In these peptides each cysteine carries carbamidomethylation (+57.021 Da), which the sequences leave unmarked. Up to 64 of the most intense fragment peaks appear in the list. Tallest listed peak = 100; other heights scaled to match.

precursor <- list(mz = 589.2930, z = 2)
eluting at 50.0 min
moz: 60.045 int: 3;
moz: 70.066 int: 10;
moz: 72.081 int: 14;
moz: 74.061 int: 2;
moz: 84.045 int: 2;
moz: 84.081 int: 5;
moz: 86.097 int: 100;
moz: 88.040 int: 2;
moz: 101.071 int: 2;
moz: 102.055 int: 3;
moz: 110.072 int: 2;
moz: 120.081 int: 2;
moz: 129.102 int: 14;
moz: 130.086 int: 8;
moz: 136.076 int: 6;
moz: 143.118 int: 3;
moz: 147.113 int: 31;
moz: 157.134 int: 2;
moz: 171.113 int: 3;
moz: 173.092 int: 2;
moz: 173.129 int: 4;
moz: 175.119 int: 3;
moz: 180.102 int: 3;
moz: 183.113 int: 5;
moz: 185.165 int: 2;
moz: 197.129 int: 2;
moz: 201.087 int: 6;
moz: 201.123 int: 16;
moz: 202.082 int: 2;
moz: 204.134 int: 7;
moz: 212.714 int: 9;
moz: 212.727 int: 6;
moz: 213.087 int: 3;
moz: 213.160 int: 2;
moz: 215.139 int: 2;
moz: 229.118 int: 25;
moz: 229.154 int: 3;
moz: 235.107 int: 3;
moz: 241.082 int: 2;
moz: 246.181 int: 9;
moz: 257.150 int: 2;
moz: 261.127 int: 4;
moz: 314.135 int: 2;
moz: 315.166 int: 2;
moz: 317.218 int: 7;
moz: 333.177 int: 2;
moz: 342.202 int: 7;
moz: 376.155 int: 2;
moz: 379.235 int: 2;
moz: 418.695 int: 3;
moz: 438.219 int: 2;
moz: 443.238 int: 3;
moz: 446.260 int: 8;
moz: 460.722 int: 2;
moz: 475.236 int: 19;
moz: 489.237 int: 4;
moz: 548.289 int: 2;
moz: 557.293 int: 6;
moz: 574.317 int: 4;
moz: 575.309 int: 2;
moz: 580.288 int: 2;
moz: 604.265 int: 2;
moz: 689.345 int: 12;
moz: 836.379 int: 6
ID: LDLM(ox)DQEAVK - 99%
PTMs: oxidation on M4 | Elemental formula: C49H84N12O19S | Calculated mass: 1176.5696 Da | Error: +1.5 ppm | From protein: dTDP-4-dehydrorhamnose reductase (CNAG_03725, J9VII7) | Position in protein: 47-56 | Species: Cryptococcus neoformans | Measured neutral mass: 1176.571 Da
Assignments: imm. V 72.08; imm. E-H2O 84.05; imm. K-NH3 84.08; imm. L/I 86.10; imm. D 88.04; imm. Q 101.07; imm. E 102.06; y1-H2O 129.10; y1-NH3 130.09; internal AV-CO 143.12; y1 147.11; internal AV 171.11; internal EA-CO 173.09; internal EA 201.09; a2 201.12; b2 229.12; y2-NH3 229.15; y2 246.18; internal LM(ox) 261.13; y3 317.22; b3 342.20; internal DLM(ox) 376.16; y7++ 418.70; y8-CH4SO++ 443.24; y4 446.26; y8++ 475.24; b4 489.24; y5-NH3 557.29; y5 574.32; prec-H2O++ 580.29; b5 604.27; y6 689.35; y7 836.38

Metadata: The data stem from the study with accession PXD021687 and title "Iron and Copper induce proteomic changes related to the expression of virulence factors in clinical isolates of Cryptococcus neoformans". Sample origin: Cryptococcus neoformans VNI. The sample: strain: clinical isolate 2807 (VNI); material: cytoplasmic protein extract of yeast cells; medium: minimal medium. Protease for the digest: trypsin. The instrument was Q Exactive HF.